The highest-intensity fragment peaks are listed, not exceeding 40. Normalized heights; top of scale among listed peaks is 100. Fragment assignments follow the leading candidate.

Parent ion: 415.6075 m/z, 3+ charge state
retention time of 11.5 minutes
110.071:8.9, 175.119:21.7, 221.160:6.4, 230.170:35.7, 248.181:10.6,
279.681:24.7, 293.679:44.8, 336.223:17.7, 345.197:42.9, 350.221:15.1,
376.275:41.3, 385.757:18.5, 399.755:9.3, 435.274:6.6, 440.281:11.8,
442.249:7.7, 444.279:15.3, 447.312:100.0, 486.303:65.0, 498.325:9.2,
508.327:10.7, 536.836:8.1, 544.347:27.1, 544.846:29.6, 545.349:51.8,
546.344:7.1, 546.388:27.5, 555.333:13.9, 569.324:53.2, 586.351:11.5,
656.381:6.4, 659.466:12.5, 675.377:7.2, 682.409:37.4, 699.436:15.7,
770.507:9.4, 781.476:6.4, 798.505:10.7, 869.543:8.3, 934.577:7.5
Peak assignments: 376.275 y1 +K(+229.16), 447.312 y2 +A, 659.466 y4 +LV, 586.351 b3 +(+229.16)-RAE, 293.679 b3++, 699.436 b4 +L, 350.221 b4++, 798.505 b5 +V, 399.755 b5++, 869.543 b6 +A, 435.274 b6++, 440.281 b2-NH3, 569.324 b3-NH3, 682.409 b4-NH3, 781.476 b5-NH3, 770.507 a5, 230.170 intact tag
Likeliest peptide: (+229.16)-RAELVAK(+229.16) (probable, 95%)
Modifications: a TMT 6/10/11-plex tag on the N-terminus and a TMT 6/10/11-plex tag on K7 | Monoisotopic mass: 1243.8018 Da | Error: -0.9 ppm | Matched intensity: 49% | Backbone bonds with an ion: 4 of 6 | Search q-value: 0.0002 | Source protein: Nucleosome assembly protein (CTHT_0061330, G0SFA2) | Protein positions: 44-50 | Protein's organism: Chaetomium thermophilum | Order not fixed by the main ion series: R1-E3

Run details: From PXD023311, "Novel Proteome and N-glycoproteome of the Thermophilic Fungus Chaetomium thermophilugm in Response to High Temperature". This sample is of Thermochaetoides thermophila origin. Recorded for this sample: strain: CGMCC 3.17990; material: mycelium; medium: CCM medium; time: 3 days growth; temperature: 30, 50 and 55 °C mixed in one TMT set; fraction: 15. Digest: trypsin. Note that the data were acquired on Q Exactive Plus with HCD fragmentation.